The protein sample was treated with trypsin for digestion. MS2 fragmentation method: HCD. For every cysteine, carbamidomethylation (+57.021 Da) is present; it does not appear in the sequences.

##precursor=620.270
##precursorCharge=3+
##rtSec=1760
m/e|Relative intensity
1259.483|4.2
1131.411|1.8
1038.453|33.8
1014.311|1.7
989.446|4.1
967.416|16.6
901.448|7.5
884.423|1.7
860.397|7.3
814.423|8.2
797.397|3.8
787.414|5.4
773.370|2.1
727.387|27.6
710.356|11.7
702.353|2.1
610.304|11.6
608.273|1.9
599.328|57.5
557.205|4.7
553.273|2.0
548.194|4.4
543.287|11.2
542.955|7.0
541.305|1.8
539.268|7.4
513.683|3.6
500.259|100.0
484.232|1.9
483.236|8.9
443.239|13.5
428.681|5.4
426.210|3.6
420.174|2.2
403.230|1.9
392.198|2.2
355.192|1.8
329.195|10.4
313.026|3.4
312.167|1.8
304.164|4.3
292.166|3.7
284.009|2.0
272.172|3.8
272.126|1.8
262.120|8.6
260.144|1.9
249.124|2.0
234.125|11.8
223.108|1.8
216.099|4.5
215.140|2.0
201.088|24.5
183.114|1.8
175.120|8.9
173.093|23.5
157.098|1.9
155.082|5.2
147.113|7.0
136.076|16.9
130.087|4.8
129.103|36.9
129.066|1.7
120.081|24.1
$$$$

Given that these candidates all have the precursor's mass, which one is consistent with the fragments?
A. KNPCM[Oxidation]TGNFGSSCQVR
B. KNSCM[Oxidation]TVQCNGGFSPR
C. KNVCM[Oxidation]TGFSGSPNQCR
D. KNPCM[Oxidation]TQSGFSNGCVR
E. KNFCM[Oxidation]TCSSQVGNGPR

Candidate E. Match counts for b and y ions: 1 for A, 2 for B, 1 for C, 1 for D and 9 for E.

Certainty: 99%
Fragment matches:
imm(F): 120.08
VG-CO internal: 129.10
GP internal: 155.08
VG internal: 157.10
y1: 175.12
SQ internal: 216.10
NF-CO internal: 234.13
NF internal: 262.12
y2: 272.17
y3-NH3: 312.17
y3: 329.20
y4-NH3: 426.21
y4: 443.24
y5-NH3: 483.24
y5: 500.26
y6: 599.33
y7-NH3: 710.36
y7: 727.39
y8-NH3: 797.40
y8: 814.42
y9-NH3: 884.42
y9: 901.45